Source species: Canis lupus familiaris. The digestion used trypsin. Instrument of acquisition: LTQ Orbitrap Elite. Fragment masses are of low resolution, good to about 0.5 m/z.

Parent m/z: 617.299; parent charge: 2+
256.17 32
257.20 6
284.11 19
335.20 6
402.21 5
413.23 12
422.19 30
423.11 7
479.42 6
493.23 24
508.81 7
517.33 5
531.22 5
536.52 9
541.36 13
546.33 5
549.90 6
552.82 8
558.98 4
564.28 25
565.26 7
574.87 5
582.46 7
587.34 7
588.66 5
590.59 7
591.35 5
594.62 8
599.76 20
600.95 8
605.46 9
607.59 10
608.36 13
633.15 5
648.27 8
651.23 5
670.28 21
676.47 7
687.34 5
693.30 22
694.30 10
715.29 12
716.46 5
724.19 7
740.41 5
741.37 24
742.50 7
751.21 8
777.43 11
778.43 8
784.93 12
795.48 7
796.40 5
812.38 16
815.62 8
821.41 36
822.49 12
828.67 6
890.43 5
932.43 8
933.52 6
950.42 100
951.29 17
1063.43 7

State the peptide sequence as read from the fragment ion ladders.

Taking the precursor at m/z 617.299 with its charge of 2+, we get a neutral mass of 1232.583 Da.

Start at 19.018 (water plus a proton) and follow the y series from the C-terminus:
y2 335.20: +316.18 = a gap that could be C(+57.02) + R
y3 422.19: +86.99 = S
y4 493.23: +71.04 = A
y5 564.28: +71.05 = A
y6 693.30: +129.02 = E
y7 821.41: +128.11 = K/Q
y8 950.42: +129.01 = E
y9 1063.43: +113.01 = L/I
Last y ion to whole peptide (MH+): 170.16 = L/I with the terminal +57.02

The b series goes from the N-terminus, and its starting value is a proton (1.007):
b2 284.11: +283.10 = a gap that could be P + W
b3 413.23: +129.12 = E
b4 541.36: +128.13 = K/Q
b5 670.28: +128.92 = E
b6 741.37: +71.09 = A
b7 812.38: +71.01 = A
Last b ion to whole peptide (MH+, less water): 403.20 = a gap (residues unknown)

These singly charged ions give only part of the sequence: [Carbamidomethyl]-LLE(K/Q)EAAS<gap 316.18>. I and L are not distinguished.

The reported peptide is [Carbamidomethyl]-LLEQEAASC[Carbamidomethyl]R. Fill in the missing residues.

C[Carbamidomethyl]R weighs 316.132, for the gap of 316.18.
The peptide's calculated mass is 1232.582 Da.

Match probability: 85%
Assigned peaks: y2 335.20; y3 422.19; y4 493.23; y5 564.28; y6 693.30; y7 821.41; y8 950.42; y9 1063.43; b2 284.11; b3 413.23; b4 541.36; b5 670.28; b6 741.37; b7 812.38; y5-H2O 546.33; y8-H2O 932.43; b7-NH3 795.48; a2 256.17; parent-H2O 2+ 608.36; y3 iso1 423.11; y5 iso1 565.26; y6 iso1 694.30; b6 iso1 742.50; b7-NH3 iso1 796.40; y7 iso1 822.49; y8-H2O iso1 933.52; y8 iso1 951.29